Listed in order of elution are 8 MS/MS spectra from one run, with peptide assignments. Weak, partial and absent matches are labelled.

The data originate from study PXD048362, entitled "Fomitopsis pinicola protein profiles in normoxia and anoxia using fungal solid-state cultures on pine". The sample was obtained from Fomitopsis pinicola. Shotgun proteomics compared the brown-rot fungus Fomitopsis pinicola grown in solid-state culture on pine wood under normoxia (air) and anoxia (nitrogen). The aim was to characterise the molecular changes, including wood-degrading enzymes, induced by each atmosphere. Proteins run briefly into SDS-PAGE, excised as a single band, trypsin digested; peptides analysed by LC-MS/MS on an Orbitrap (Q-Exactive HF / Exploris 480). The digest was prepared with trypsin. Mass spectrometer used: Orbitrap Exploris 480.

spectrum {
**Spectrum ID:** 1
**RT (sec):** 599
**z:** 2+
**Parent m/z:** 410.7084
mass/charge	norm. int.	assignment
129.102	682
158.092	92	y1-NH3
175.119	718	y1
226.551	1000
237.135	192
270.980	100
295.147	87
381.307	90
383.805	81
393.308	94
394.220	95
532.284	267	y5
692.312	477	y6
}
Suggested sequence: KC(cam)AATNR
Certainty: fairly high
Formula: C31H57N13O11S
Precursor mass error: +0.2 ppm
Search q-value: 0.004

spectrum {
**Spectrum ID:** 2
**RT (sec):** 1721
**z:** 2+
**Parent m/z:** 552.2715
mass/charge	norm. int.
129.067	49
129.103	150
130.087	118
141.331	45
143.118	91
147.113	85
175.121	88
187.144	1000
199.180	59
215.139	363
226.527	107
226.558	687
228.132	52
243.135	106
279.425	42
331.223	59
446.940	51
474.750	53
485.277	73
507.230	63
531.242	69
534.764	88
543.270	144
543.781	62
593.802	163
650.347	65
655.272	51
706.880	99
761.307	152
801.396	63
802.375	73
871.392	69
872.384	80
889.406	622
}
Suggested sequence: no peptide assigned

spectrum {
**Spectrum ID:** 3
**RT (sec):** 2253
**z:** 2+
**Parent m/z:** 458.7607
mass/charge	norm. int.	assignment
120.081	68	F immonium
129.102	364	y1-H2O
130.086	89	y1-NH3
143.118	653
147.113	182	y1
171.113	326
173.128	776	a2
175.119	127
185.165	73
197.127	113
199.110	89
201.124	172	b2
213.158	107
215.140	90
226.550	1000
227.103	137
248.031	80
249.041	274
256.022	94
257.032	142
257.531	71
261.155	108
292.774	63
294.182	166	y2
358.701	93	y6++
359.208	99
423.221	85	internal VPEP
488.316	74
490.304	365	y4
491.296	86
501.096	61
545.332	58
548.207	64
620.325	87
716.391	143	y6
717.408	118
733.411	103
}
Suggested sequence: TVPEPVFK
Certainty: medium

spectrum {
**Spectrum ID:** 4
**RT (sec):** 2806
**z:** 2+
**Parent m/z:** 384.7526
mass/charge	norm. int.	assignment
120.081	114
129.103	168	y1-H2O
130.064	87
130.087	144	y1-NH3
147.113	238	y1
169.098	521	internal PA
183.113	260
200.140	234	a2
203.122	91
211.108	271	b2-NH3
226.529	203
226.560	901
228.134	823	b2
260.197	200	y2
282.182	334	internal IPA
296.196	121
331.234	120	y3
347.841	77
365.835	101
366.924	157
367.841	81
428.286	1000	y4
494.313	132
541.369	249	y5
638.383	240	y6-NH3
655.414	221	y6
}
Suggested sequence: LNIPAIK
Certainty: fairly high
Formula: C36H65N9O9
Precursor mass error: +0.2 ppm
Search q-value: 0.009

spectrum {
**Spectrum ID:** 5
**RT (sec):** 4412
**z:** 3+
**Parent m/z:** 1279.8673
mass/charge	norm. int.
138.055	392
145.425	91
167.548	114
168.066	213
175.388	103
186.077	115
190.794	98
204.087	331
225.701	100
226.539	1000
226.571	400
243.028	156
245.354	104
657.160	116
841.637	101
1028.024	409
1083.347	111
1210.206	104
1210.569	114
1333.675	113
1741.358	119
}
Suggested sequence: no confident match

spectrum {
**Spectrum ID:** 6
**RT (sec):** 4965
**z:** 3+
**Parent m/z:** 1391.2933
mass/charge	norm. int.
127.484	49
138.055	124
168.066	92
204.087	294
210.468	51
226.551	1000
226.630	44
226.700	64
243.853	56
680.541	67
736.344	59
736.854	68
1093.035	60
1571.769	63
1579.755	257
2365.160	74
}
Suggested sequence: no peptide assigned

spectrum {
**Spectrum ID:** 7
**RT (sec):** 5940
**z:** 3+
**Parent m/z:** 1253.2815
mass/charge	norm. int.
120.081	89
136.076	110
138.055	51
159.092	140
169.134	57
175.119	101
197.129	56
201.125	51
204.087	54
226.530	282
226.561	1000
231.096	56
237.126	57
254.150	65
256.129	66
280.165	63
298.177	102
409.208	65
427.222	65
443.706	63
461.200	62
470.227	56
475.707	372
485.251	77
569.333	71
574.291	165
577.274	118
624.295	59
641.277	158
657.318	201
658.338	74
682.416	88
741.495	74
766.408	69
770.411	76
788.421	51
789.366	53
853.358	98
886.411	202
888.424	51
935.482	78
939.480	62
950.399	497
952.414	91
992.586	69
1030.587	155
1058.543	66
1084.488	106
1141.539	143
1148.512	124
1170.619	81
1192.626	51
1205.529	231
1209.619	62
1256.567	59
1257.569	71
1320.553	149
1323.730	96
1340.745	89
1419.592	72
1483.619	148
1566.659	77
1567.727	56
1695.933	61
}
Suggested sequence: unidentified

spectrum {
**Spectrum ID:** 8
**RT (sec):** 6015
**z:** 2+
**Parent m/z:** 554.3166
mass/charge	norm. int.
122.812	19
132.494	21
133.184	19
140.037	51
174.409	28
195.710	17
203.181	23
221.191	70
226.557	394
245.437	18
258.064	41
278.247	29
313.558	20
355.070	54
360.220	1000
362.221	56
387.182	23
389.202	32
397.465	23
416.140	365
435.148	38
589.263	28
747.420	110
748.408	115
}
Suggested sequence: unidentified